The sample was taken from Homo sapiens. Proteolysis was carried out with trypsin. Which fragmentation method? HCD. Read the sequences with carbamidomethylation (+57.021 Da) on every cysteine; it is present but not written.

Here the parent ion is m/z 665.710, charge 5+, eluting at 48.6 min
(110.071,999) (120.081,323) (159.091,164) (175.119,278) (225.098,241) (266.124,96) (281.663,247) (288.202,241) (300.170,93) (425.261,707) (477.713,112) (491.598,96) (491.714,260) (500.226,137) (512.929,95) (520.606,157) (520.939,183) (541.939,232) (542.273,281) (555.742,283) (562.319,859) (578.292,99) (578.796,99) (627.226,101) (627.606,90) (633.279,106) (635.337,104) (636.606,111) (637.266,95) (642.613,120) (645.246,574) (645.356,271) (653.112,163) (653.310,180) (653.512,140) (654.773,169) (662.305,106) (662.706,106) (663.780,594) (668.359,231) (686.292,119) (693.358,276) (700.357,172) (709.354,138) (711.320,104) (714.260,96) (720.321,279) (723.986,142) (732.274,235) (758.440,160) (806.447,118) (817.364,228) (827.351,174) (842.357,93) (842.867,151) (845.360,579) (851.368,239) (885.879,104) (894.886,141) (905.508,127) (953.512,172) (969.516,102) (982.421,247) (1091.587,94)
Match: ERDEDSLHQTDLFDSHM(+15.99)LWFLMHHLR (highly likely) or ERDEDSLHQTDLFDSHMLWFLM(+15.99)HHLR (less likely)
Too few site-determining ions to place the modification firmly.
Mods: oxidation on M17
Molecular formula: C146H214N42O44S2
Monoisotopic mass: 3323.5241 Da
Intensity explained: 77%
Bond coverage: 17 of 25
Source protein: DDB1- and CUL4-associated factor 8 (DCAF8, Q5TAQ9)
Residues: 528-553
Order taken from the database: E1-D5, T10-D11, F13-D14, M17-W19
Fragment matches (first sequence): H immonium (110.071), F immonium (120.081), W immonium (159.091), y1 (175.119), int(SH) (225.098), int(HQ) (266.124), y4 2+ (281.663), y2 (288.202), int(LW) (300.170), y3 (425.261), b8 2+ (491.714), y11 3+ (512.929), y12 3+ (541.939), y12 3+ isotope (542.273), b9 2+ (555.742), y4 (562.319), b16 3+ (642.613), b5 (645.246), b11-H2O 2+ (654.773), precursor-NH3 5+ (662.305), b11 2+ (663.780), y10-CH4SO 2+ (668.359), y5 (693.358), y10 2+ (700.357), b12-H2O 2+ (711.320), b6-H2O (714.260), b12 2+ (720.321), b6 (732.274), y6 (806.447), a7 (817.364), b7-H2O (827.351), b14-H2O 2+ (842.357), b14-H2O 2+ isotope (842.867), b7 (845.360), b14 2+ (851.368), b15-H2O 2+ (885.879), b15 2+ (894.886), y7 (953.512), b8 (982.421)